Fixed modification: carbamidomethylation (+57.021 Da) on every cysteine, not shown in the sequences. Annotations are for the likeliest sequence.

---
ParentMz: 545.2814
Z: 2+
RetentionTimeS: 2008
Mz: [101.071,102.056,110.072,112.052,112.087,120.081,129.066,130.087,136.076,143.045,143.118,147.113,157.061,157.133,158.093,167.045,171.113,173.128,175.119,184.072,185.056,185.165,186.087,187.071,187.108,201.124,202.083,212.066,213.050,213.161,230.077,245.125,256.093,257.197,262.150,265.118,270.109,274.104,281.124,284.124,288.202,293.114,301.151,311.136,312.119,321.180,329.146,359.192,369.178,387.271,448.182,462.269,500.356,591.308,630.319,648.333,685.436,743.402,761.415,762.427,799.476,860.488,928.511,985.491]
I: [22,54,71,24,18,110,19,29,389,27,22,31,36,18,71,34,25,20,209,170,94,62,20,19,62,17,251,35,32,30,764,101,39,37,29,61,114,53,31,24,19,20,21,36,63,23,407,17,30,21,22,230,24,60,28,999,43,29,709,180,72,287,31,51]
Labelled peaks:
102.06 → E immonium
112.09 → R-NH3 immonium
143.12 → internal-LG-CO
158.09 → y1-NH3
171.11 → internal-LG
173.13 → internal-SI-CO
175.12 → y1
185.17 → internal-VL-CO
187.07 → internal-GE
201.12 → internal-SI
202.08 → a2
212.07 → b2-H2O
213.05 → b2-NH3
213.16 → internal-VL
230.08 → b2
245.13 → y2-NH3
256.09 → internal-GES-H2O
262.15 → y2
274.10 → internal-GES
301.15 → a3
311.14 → b3-H2O
312.12 → b3-NH3
329.15 → b3
462.27 → y4
591.31 → y5
630.32 → y6-H2O
648.33 → y6
743.40 → y7-H2O
761.42 → y7
860.49 → y8
Suggested sequence: NDVLGESISR (very strong)
Mods: none
Error: +1.9 ppm
Bond coverage: 7 of 9
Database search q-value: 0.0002
Protein: Arginine--tRNA ligase (argS, S6A824)
Residues: 145-154
Order taken from the database: N1-D2, S7-I8

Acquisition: Sample details: organism: Treponema pedis; material: cell pellet. Digestion protease: trypsin. Spectrometer: Q Exactive.